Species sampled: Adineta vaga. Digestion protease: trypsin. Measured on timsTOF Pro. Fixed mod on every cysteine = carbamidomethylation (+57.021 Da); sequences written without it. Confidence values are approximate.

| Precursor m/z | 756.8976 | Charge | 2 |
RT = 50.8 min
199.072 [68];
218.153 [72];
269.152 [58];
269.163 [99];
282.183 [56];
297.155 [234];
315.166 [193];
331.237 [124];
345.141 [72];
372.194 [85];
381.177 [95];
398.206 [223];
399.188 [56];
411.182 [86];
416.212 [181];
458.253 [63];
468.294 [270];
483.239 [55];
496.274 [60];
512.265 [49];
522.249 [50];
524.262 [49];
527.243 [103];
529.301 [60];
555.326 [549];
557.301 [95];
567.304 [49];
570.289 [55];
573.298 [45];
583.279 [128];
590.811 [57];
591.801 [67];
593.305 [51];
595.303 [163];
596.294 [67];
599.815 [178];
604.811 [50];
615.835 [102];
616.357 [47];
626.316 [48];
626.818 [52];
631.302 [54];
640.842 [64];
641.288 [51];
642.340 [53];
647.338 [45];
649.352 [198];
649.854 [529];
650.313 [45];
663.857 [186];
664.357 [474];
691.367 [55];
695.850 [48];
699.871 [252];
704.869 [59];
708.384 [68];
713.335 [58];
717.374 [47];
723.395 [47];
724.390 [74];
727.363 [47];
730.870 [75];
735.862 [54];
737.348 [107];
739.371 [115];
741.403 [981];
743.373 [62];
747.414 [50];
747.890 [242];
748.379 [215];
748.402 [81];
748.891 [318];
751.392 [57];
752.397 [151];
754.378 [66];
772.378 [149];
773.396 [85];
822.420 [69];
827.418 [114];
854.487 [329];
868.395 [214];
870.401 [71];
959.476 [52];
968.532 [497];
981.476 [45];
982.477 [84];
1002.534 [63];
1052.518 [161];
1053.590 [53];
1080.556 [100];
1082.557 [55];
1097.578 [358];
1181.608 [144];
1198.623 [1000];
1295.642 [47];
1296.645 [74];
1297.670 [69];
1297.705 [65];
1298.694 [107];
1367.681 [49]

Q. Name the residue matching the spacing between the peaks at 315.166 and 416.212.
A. Between the peaks lies a gap of 101.046, matching threonine (T), for which the residue mass is 101.048.

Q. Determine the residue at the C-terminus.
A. It is lysine (K).

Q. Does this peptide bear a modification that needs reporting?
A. No, nothing to report.

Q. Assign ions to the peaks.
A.
218.153,y2+
331.237,y3+
468.294,y4+
555.326,y5+
741.403,y6+
854.487,y7+
968.532,y8+
1097.578,y9+
1198.623,y10+
599.815,y10++
1297.705,y11+
649.352,y11++
699.871,y12++
315.166,b3+
416.212,b4+
772.378,b7+
1295.642,b11+
723.395,y6-H2O+
724.390,y6-NH3+
1080.556,y9-NH3+
1181.608,y10-NH3+
590.811,y10-H2O++
640.842,y11-NH3++
691.367,y12-NH3++
199.072,b2-NH3+
297.155,b3-H2O+
398.206,b4-H2O+
399.188,b4-NH3+
527.243,b5-H2O+
641.288,b6-H2O+
754.378,b7-H2O+
583.279,b10-NH3++
747.890,precursor-H2O++
748.379,precursor-NH3++
345.141,TEN internal
524.262,LWSH internal
1296.645,b11+ 13C

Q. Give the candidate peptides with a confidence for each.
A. NTVTENLWSHLAK (confident)

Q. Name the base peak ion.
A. The peak at m/z 1198.623 belongs to y10+, i.e. the last 10 residues (TENLWSHLAK), charge 1+.

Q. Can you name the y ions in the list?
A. y2, y3, y4, y5, y6, y7, y8, y9, y10, y11 and y12.